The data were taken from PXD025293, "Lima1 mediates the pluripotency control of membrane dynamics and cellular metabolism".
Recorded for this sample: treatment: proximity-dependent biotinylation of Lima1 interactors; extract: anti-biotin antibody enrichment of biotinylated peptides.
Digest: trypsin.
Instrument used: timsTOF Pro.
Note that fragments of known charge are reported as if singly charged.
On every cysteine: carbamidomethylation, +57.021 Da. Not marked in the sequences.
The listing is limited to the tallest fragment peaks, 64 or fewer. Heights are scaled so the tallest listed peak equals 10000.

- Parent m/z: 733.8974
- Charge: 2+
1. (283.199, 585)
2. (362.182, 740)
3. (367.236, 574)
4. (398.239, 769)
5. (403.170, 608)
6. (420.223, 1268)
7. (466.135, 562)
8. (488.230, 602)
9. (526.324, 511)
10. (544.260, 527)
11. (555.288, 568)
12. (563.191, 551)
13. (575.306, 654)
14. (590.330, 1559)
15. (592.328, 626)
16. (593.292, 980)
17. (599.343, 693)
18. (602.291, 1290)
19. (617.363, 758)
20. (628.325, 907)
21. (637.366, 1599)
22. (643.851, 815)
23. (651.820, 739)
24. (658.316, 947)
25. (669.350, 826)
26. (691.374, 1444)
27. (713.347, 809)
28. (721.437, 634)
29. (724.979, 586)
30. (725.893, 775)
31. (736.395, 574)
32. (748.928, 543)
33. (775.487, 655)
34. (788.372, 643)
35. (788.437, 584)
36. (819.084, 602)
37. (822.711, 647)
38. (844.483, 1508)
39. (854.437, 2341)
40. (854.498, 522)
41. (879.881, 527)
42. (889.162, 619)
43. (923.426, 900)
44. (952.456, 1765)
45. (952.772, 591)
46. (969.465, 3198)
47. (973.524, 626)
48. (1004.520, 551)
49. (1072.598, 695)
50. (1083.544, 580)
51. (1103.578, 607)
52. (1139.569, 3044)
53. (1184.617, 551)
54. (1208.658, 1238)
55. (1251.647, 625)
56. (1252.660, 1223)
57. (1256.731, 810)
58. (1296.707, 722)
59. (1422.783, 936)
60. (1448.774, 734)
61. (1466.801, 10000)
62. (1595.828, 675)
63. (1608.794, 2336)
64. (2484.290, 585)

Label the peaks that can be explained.
  420.223 y3
  590.330 y5
  691.374 y6
  854.437 y7
  969.465 y8
  1139.569 y10
  1252.660 y11
  367.236 b4-H2O

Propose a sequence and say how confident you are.
LTLGLDYTGISWK
Conf.: 99%

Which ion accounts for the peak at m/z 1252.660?
The annotation at m/z 1252.660 is y11, which stands for the last 11 residues (LGLDYTGISWK), charge 1+.

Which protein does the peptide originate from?
Xaa-Pro aminopeptidase 1 (Xpnpep1, Q6P1B1), residues 167 to 179.